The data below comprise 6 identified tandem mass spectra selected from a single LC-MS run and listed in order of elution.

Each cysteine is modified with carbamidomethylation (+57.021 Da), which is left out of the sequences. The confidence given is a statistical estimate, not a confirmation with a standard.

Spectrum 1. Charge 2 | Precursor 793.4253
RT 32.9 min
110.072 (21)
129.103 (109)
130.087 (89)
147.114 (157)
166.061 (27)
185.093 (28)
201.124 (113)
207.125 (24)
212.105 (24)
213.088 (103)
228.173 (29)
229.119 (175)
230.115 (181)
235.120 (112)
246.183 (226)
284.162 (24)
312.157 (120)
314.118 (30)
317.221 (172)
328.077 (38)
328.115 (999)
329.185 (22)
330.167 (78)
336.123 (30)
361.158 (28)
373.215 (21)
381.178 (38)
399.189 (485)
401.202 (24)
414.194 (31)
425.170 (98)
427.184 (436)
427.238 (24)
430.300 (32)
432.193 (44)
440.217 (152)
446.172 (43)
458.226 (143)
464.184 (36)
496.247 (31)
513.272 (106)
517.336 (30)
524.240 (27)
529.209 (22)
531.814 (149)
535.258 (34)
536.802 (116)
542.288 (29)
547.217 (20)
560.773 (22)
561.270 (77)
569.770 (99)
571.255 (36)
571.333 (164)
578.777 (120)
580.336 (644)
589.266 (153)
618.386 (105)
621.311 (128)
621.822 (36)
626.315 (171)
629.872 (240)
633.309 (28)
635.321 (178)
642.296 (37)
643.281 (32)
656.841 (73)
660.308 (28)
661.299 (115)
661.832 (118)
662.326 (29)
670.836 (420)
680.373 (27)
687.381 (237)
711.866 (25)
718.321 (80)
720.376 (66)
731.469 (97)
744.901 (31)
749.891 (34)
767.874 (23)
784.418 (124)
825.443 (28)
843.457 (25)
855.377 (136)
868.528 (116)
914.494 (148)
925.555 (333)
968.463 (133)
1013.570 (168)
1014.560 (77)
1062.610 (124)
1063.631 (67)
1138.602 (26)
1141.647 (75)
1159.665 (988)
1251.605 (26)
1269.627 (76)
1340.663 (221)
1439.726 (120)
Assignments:
147.114 y1
246.183 y2
317.221 y3
430.300 y4
517.336 y5
618.386 y6
731.469 y7
868.528 y8
925.555 y9
1062.610 y10
531.814 y10^2+
1159.665 y11
580.336 y11^2+
629.872 y12^2+
687.381 y13^2+
744.901 y14^2+
213.088 b2
328.115 b3
427.184 b4
524.240 b5
661.299 b6
718.321 b7
855.377 b8
968.463 b9
535.258 b10^2+
578.777 b11^2+
1269.627 b12
635.321 b12^2+
1340.663 b13
670.836 b13^2+
1439.726 b14
720.376 b14^2+
129.103 y1-18
130.087 y1-17
228.173 y2-18
1141.647 y11-18
571.333 y11-18^2+
643.281 b6-18
569.770 b11-18^2+
1251.605 b12-18
626.315 b12-18^2+
661.832 b13-18^2+
185.093 a2
399.189 a4
784.418 p-18^2+
201.124 int. SL
207.125 int. PH-28
235.120 int. PH
312.157 int. DVP
542.288 int. PHGHI
110.072 H immonium
Ranking:
* PDDVPHGHITSLAVK (secure)

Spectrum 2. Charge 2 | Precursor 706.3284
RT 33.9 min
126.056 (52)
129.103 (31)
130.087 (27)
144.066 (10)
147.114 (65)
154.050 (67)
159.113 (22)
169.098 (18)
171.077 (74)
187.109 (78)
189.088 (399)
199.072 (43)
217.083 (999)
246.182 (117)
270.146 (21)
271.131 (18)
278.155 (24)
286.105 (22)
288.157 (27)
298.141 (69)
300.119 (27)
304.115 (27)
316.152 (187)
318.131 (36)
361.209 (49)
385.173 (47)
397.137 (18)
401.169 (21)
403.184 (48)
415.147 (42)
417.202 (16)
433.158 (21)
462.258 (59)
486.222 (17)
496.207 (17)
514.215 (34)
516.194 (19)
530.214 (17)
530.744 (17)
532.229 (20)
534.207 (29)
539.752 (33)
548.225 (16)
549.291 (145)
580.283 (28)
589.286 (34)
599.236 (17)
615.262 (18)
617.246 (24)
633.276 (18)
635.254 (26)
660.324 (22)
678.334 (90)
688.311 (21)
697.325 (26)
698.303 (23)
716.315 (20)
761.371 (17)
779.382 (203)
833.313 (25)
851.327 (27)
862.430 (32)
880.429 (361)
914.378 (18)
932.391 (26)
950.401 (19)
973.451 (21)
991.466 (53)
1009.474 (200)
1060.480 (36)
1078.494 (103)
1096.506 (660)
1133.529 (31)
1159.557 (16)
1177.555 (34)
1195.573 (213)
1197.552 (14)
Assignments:
147.114 y1
246.182 y2
361.209 y3
462.258 y4
549.291 y5
678.334 y6
779.382 y7
880.429 y8
1009.474 y9
1096.506 y10
1195.573 y11
217.083 b2
316.152 b3
403.184 b4
532.229 b5
633.276 b6
950.401 b9
129.103 y1-18
130.087 y1-17
660.324 y6-18
761.371 y7-18
991.466 y9-18
1078.494 y10-18
539.752 y10-18^2+
1177.555 y11-18
589.286 y11-18^2+
199.072 b2-18
298.141 b3-18
385.173 b4-18
514.215 b5-18
615.262 b6-18
716.315 b7-18
932.391 b9-18
189.088 a2
288.157 a3
697.325 p-18^2+
159.113 int. VS-28
169.098 int. VS-18
187.109 int. VS
286.105 int. STD-18
300.119 int. SET-18
304.115 int. STD
318.131 int. SET
417.202 int. VSET
433.158 int. ESTD
Ranking:
* SEVSETTESTDVK (secure)

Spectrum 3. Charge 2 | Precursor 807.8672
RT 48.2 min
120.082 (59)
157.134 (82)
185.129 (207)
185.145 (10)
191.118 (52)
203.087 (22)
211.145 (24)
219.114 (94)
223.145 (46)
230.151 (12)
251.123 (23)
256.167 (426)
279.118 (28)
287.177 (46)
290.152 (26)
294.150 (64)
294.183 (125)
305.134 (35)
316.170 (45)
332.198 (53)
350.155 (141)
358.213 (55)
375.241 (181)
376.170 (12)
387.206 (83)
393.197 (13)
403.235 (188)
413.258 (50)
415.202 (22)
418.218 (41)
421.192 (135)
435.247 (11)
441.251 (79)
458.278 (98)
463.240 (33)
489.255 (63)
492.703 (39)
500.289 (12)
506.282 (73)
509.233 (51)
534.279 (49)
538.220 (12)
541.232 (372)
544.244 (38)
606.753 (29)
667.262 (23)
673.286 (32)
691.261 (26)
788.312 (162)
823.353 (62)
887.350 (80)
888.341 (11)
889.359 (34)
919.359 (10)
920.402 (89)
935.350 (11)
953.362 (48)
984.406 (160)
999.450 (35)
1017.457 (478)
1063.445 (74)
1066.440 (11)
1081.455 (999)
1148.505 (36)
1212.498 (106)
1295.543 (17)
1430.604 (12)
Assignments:
294.150 y2
538.220 y4
667.262 y5
887.350 y7
984.406 y8
492.703 y8^2+
1081.455 y9
541.232 y9^2+
1212.498 y10
606.753 y10^2+
1430.604 y12
185.129 b2
256.167 b3
403.235 b4
534.279 b5
230.151 y2-64
823.353 y7-64
920.402 y8-64
1017.457 y9-64
1063.445 y9-18
509.233 y9-64^2+
1148.505 y10-64
157.134 a2
375.241 a4
506.282 a5
191.118 int. AF-28
219.114 int. AF
251.123 int. FM-28
279.118 int. FM
332.198 int. LAF
350.155 int. AFM
376.170 int. FMP
415.202 int. PPGY
463.240 int. LAFM
544.244 int. PPGYE
673.286 int. PPGYEE
691.261 int. PGYEED
120.082 F immonium
Ranking:
* ALAFMPPGYEEDM[Oxidation]K (secure)

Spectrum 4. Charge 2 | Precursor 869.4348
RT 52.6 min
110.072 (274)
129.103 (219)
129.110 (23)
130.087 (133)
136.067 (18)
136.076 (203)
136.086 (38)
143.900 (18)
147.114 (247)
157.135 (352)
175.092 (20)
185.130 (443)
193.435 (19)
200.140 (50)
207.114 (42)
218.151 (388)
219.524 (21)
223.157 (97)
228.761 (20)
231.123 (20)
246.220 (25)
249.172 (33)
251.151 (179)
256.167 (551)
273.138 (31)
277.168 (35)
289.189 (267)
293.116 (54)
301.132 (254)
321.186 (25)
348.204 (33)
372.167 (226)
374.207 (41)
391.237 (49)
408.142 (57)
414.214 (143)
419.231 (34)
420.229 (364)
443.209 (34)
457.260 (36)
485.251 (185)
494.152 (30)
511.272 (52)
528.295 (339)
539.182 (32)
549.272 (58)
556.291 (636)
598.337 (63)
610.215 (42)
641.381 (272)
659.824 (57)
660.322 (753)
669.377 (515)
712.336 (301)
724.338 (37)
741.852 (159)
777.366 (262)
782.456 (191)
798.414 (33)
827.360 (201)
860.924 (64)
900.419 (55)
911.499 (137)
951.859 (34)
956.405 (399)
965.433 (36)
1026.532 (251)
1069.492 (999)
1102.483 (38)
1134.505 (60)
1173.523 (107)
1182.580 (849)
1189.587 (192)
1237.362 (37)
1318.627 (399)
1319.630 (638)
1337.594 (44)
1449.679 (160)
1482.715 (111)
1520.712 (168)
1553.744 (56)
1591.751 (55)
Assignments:
147.114 y1
218.151 y2
289.189 y3
420.229 y4
549.272 y5
712.336 y6
827.360 y7
956.405 y8
1069.492 y9
1182.580 y10
1319.630 y11
660.322 y11^2+
1482.715 y12
741.852 y12^2+
1553.744 y13
777.366 y13^2+
185.130 b2
256.167 b3
419.231 b4
556.291 b5
669.377 b6
782.456 b7
911.499 b8
1026.532 b9
1189.587 b10
1318.627 b11
659.824 b11^2+
1449.679 b12
1520.712 b13
1591.751 b14
129.103 y1-18
130.087 y1-17
200.140 y2-18
157.135 a2
391.237 a4
528.295 a5
641.381 a6
860.924 p-17^2+
223.157 int. HL-28
251.151 int. HL
273.138 int. YH-28
293.116 int. YE
301.132 int. YH
372.167 int. AYH
408.142 int. EDY
414.214 int. YHL
485.251 int. IAYH
539.182 int. DYEM
110.072 H immonium
136.076 Y immonium
Ranking:
* AIAYHLLEDYEMAAK (secure)

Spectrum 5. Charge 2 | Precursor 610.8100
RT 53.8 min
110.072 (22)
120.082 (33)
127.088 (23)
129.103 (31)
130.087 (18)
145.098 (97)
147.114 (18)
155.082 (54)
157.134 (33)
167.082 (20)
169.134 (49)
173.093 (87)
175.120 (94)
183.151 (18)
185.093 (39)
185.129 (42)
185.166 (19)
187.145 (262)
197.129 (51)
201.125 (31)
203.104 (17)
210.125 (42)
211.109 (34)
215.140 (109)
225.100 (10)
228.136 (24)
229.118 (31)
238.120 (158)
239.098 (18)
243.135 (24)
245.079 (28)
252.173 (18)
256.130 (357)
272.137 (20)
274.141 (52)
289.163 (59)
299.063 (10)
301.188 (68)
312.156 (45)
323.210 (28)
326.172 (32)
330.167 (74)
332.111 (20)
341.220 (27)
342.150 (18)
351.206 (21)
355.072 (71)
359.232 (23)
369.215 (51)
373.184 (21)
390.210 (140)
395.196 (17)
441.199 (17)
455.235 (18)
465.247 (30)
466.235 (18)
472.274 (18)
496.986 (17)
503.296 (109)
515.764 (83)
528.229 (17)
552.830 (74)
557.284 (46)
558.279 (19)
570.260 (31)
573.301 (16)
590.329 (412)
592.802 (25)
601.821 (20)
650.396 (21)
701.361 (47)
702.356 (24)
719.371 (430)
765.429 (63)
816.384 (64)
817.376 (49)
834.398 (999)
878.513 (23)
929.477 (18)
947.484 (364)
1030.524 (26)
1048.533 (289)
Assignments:
175.120 y1
289.163 y2
390.210 y3
503.296 y4
590.329 y5
719.371 y6
834.398 y7
947.484 y8
1048.533 y9
173.093 b2
274.141 b3
272.137 y2-17
373.184 y3-17
573.301 y5-17
701.361 y6-18
816.384 y7-18
817.376 y7-17
929.477 y8-18
1030.524 y9-18
515.764 y9-18^2+
155.082 b2-18
256.130 b3-18
369.215 b4-18
145.098 a2
185.093 int. TT-18
187.145 int. TL-28
197.129 int. TL-18
201.125 int. SL
203.104 int. TT
215.140 int. TL
229.118 int. LD
245.079 int. DE
312.156 int. TLD-18
330.167 int. TLD
332.111 int. DES
Ranking:
* ATTLDESLTNR (probable)

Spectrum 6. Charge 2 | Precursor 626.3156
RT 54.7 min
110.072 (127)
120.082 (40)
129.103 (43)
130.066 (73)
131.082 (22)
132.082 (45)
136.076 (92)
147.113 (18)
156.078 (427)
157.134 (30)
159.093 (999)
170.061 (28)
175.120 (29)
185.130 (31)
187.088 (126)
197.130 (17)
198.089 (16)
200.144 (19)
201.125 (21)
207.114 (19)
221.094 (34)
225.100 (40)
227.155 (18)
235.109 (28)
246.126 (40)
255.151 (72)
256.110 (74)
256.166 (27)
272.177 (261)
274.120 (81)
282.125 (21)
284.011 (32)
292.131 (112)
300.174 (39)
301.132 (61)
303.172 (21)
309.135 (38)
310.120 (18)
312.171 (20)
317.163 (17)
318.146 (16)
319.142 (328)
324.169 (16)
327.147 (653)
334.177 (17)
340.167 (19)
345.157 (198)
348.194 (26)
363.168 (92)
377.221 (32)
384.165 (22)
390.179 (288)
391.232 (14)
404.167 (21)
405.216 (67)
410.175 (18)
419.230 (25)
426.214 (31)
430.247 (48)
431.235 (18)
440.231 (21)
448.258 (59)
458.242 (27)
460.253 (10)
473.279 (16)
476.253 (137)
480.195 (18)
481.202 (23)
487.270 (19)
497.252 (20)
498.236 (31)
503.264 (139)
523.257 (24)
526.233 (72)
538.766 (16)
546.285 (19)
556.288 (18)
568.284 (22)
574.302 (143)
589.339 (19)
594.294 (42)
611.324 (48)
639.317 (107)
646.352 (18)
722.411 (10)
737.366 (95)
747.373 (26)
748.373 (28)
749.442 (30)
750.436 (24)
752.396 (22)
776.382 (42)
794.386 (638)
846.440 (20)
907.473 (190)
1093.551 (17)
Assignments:
156.078 y1
319.142 y2
390.179 y3
503.264 y4
574.302 y5
737.366 y6
794.386 y7
907.473 y8
1093.551 y9
345.157 b3
458.242 b4
301.132 y2-18
327.147 b3-18
440.231 b4-18
497.252 b5-18
131.082 a2
317.163 a3
430.247 a4
157.134 int. AI-28
185.130 int. AI
207.114 int. YA-28
221.094 int. GY
235.109 int. YA
246.126 int. SW-28
256.110 int. SW-18
256.166 int. AIA
272.177 int. WI-28
274.120 int. SW
292.131 int. GYA
300.174 int. WI
334.177 int. IGY
348.194 int. YAI
405.216 int. IGYA
419.230 int. YAIA
110.072 H immonium
136.076 Y immonium
159.093 W immonium
Ranking:
* ASWIGYAIAYH (secure)

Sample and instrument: Species of origin: Homo sapiens. Spectra were acquired by HCD fragmentation.